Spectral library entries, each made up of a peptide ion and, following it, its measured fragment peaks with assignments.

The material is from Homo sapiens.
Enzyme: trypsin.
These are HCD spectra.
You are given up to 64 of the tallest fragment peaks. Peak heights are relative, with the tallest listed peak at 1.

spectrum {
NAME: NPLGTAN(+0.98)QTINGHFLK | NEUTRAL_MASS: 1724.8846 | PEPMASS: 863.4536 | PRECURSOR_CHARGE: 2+
(110.072,0.18) <immonium H>
(120.081,0.07) <immonium F>
(125.072,0.19)
(129.103,0.09) <y1-H2O+>
(130.087,0.08) <y1-NH3+>
(136.076,0.11)
(147.113,0.20) <y1+>
(175.120,0.18)
(183.150,0.29) <internal PL-CO>
(184.109,0.10) <a2+>
(195.077,0.45) <b2-NH3+>
(211.145,0.09) <internal PL>
(212.104,0.56) <b2+>
(220.145,0.57)
(244.167,0.07)
(253.094,0.06)
(260.197,0.09) <y2+>
(262.157,0.07)
(266.151,0.57)
(268.167,0.11) <internal PLG>
(280.167,0.07)
(290.151,0.07)
(291.134,0.07)
(307.177,0.75) <b3-H2O+>
(308.160,1.00) <b3-NH3+>
(325.189,0.61) <b3+>
(327.134,0.06)
(342.158,0.07) <internal GHF>
(351.205,0.11)
(365.181,0.33) <b4-NH3+>
(380.210,0.06)
(382.211,0.07) <b4+>
(391.195,0.09)
(407.267,0.29) <y3+>
(422.199,0.07)
(448.222,0.27)
(456.199,0.10) <internal NGHF>
(457.279,0.10)
(465.245,0.06) <b5-H2O+>
(466.236,0.19) <b5-NH3+>
(537.268,0.10) <b6-NH3+>
(555.293,0.08)
(569.281,0.19)
(601.345,0.24) <y5+>
(670.337,0.06)
(698.366,0.07) <y6-NH3+>
(715.395,0.48) <y6+>
(741.474,0.07)
(766.373,0.07)
(828.481,0.11) <y7+>
(904.432,0.06)
(912.506,0.06) <y8-NH3+>
(929.525,0.28) <y8+>
(943.503,0.07)
(1040.559,0.34) <y9-NH3+>
(1057.591,0.29) <y9+>
(1155.599,0.07) <y10-NH3+>
(1172.609,0.41) <y10+>
(1243.655,0.25) <y11+>
(1255.611,0.10)
(1344.700,0.20) <y12+>
(1383.708,0.23) <y13-H2O+>
(1401.725,0.64) <y13+>
(1515.803,0.08)
}
Estimated confidence: strong

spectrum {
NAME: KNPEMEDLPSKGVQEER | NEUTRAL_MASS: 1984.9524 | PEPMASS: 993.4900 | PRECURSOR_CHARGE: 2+
(110.072,0.01)
(125.459,0.01)
(129.103,0.12)
(161.261,0.01)
(166.574,0.01)
(175.120,0.11) <y1+>
(177.429,0.02)
(192.540,0.02)
(208.109,0.02)
(216.863,0.02)
(226.120,0.04) <b2-NH3+>
(227.104,0.05) <internal PE>
(235.120,0.03)
(243.146,0.09) <b2+>
(254.710,0.02)
(282.116,0.02)
(304.163,0.15) <y2+>
(313.029,0.02)
(341.150,0.02) <internal NPE>
(346.153,0.03)
(358.146,0.03) <internal PEM>
(369.231,0.03)
(483.055,0.02)
(487.190,0.08) <internal PEME>
(561.262,0.03) <y4+>
(583.269,0.02) <b5-NH3+>
(600.288,0.03) <b5+>
(602.215,0.08) <internal PEMED>
(619.372,0.02)
(715.307,0.03) <internal PEMEDL>
(717.356,0.16) <y6+>
(718.371,0.03)
(729.329,0.10) <b6+>
(750.915,0.04)
(752.417,0.02)
(809.944,0.16)
(818.944,0.20)
(819.450,0.25)
(829.933,0.11)
(830.447,0.18)
(830.944,0.28)
(840.924,0.11)
(844.348,0.20) <b7+>
(857.399,0.03)
(863.407,0.03) <y15-H2O++>
(872.421,1.00) <y15++>
(920.939,0.07) <y16-NH3++>
(929.446,0.32) <y16++>
(957.435,0.20) <b8+>
(984.482,0.10) <prec-H2O++>
(984.986,0.38) <prec-NH3++>
(1029.543,0.80) <y9+>
(1142.630,0.32) <y10+>
(1143.618,0.11)
(1257.643,0.16) <y11+>
(1386.709,0.12) <y12+>
(1517.746,0.12) <y13+>
(1743.849,0.21) <y15+>
}
Estimated confidence: very strong

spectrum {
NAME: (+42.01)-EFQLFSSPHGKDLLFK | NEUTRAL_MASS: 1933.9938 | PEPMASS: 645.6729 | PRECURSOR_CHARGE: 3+
(101.070,0.29) <immonium Q>
(102.054,0.14) <immonium E>
(120.079,0.62) <immonium F>
(126.054,0.24)
(129.101,0.16) <y1-H2O+>
(130.085,0.12) <y1-NH3+>
(136.075,0.09)
(144.064,0.45) <a1+>
(144.080,0.06)
(147.111,0.26) <y1+>
(162.090,0.17)
(197.128,0.09)
(214.154,0.15) <internal QL-CO>
(227.117,0.16)
(233.164,0.10) <internal LF-CO>
(242.149,0.11) <internal QL>
(245.129,0.09)
(255.110,0.46)
(261.159,0.10) <internal LF>
(273.120,0.44)
(276.134,0.12)
(283.105,0.29)
(291.131,0.80) <a2+>
(292.138,0.08) <internal PHG>
(294.178,0.53) <y2+>
(301.118,0.26) <b2-H2O+>
(318.145,0.13)
(319.126,0.26) <b2+>
(336.157,0.14)
(362.205,0.06)
(389.218,0.05)
(407.267,0.06)
(411.170,0.08)
(419.194,0.08) <a3+>
(429.172,0.20) <b3-H2O+>
(447.183,0.27) <b3+>
(479.283,0.15)
(525.224,0.05)
(527.800,0.34) <y9++>
(552.495,0.07)
(571.323,0.18) <y10++>
(585.848,0.07)
(614.831,0.38) <y11++>
(615.344,0.15)
(635.382,0.08)
(651.850,0.05)
(688.365,0.87) <y12++>
(723.887,0.08)
(736.414,0.12)
(744.907,1.00) <y13++>
(799.948,0.08)
(800.421,0.47) <y14-NH3++>
(808.932,0.32) <y14++>
(820.508,0.16)
(882.493,0.09)
(969.494,0.09)
(1054.637,0.14)
(1082.597,0.13)
(1107.315,0.07)
(1112.924,0.06)
(1142.657,0.08)
(1228.701,0.16)
(1375.794,0.12)
(1470.840,0.05)
}
Estimated confidence: very strong